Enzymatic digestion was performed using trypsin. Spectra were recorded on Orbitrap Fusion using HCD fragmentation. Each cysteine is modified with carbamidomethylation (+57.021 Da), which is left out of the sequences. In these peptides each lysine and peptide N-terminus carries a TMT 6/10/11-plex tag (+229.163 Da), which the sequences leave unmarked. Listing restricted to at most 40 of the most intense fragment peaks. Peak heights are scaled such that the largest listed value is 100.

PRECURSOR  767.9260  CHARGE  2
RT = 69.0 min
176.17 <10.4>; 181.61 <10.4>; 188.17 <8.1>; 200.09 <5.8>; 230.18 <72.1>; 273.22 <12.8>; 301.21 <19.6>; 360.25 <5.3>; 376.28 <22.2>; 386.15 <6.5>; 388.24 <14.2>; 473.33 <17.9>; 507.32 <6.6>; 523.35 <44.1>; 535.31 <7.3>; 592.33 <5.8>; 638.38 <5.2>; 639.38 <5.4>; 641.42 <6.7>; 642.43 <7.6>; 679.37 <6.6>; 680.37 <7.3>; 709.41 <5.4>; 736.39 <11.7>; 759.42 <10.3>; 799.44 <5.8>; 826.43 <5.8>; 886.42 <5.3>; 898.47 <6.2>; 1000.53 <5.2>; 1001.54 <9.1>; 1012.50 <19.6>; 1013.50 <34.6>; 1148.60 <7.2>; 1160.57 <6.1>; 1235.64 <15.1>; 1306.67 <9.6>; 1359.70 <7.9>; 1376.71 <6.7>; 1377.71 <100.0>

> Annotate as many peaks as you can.
376.28 -> y1+ +K; 523.35 -> y2+ +F; 638.38 -> y3+ +D; 709.41 -> y4+ +A; 1000.53 -> y7+ +GSF; 301.21 -> b1+ +A; 388.24 -> b2+ +S; 535.31 -> b3+ +F; 592.33 -> b4+ +G; 679.37 -> b5+ +S; 826.43 -> b6+ +F; 1012.50 -> b8+ +AD; 273.22 -> a1+; 360.25 -> a2+; 507.32 -> a3+; 759.42 -> precursor-NH3++

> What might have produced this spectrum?
ASFGSFADFK
How sure: 99%